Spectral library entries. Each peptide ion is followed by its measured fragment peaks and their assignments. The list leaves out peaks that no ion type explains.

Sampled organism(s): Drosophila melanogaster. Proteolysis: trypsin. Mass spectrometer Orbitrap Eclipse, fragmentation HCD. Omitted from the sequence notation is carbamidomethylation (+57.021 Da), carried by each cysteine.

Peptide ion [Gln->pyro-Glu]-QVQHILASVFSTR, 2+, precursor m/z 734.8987
157.13 (352) int(LA-CO)
159.11 (516) int(SV-CO)
175.12 (1050) y1
183.11 (388) a2
185.13 (369) int(LA)
187.11 (551) int(SV)
200.14 (527) int(VQ-CO)
223.15 (618) int(HI-CO)
228.13 (528) int(VQ)
235.11 (370) int(FS)
251.15 (626) int(HI)
339.17 (335) b3
448.23 (2693) a4
476.22 (5625) b4
510.27 (609) y4
561.31 (1663) a5
565.82 (1233) y10++
589.31 (3237) b5
609.33 (609) y5
696.37 (2104) y6
702.39 (1588) b6
726.38 (495) precursor-NH3++
767.40 (4263) y7
773.43 (755) b7
880.49 (10000) y8
941.52 (385) b9-H2O
993.57 (4180) y9
1130.63 (1528) y10
Confidence: high, 99%